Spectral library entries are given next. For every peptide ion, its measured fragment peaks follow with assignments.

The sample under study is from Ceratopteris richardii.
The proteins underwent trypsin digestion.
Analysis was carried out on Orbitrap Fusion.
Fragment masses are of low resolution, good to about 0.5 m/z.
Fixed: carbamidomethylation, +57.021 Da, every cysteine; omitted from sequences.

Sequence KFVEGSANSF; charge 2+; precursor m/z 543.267
  166.1, 34 y1
  253.1, 105 y2
  316.2, 67
  329.2, 42
  333.2, 50
  357.3, 32 b3-H2O
  375.2, 213 b3
  383.2, 125
  384.2, 35
  401.3, 59
  411.3, 172
  420.1, 49
  429.2, 191
  438.1, 66 y4
  441.4, 77
  446.6, 37
  451.6, 41
  457.0, 81
  460.8, 222 b9++
  484.5, 34
  485.8, 35
  500.3, 48
  502.9, 45
  504.2, 188 b4
  505.1, 62 b4 isotope
  508.1, 270
  508.9, 66
  511.3, 51
  512.1, 35
  520.4, 50
  521.3, 53
  522.5, 59
  524.4, 33
  525.2, 222 y5
  526.2, 71 y5 isotope
  527.2, 46
  530.5, 54
  531.2, 57
  534.1, 828 parent-H2O++
  534.8, 999
  535.8, 63
  561.2, 33
  565.1, 35
  582.2, 108 y6
  583.2, 34 y6 isotope
  648.4, 85 b6
  649.6, 44 b6 isotope
  657.3, 782
  658.3, 183
  675.7, 50
  693.3, 33 y7-H2O
  694.1, 39
  707.4, 33
  711.3, 203 y7
  712.3, 55 y7 isotope
  714.2, 63
  715.0, 36
  719.4, 118 b7
  770.5, 60
  810.3, 54 y8
  833.4, 209 b8
  834.4, 120 b8 isotope
  920.5, 312 b9
  921.4, 107 b9 isotope
Posterior probability: 0.99